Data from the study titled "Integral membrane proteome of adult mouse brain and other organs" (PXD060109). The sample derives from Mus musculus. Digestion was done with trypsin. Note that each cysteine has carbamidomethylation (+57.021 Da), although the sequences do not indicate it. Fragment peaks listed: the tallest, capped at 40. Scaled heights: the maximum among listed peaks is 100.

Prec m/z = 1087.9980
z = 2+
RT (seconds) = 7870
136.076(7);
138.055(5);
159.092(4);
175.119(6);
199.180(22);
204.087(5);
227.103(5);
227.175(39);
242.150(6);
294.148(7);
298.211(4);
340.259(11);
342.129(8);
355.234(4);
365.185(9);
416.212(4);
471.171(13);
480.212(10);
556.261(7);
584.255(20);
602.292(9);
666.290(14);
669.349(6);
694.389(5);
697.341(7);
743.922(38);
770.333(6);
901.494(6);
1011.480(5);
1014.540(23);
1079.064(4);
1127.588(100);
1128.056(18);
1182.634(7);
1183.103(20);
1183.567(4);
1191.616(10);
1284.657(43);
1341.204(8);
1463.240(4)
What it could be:
* LLLAGYDDFNCNIWDAM(+15.99)K | 90%
Modified residues: oxidation on M17 | Theoretical neutral mass: 2173.9813 Da | Precursor error: +0.1 ppm | Bonds covered: 6 of 17 | Measured neutral mass: 2173.981 Da
Labelled peaks:
ion	m/z
Imm-Y	136.076
Imm-W	159.092
a2+	199.180
b2+	227.175
int. LAG	242.150
y2+	294.148
int. LLA	298.211
b3+	340.259
int. LLAG	355.234
y3+	365.185
y4-CH4SO+	416.212
y4+	480.212
y5-CH4SO+	602.292
y5+	666.290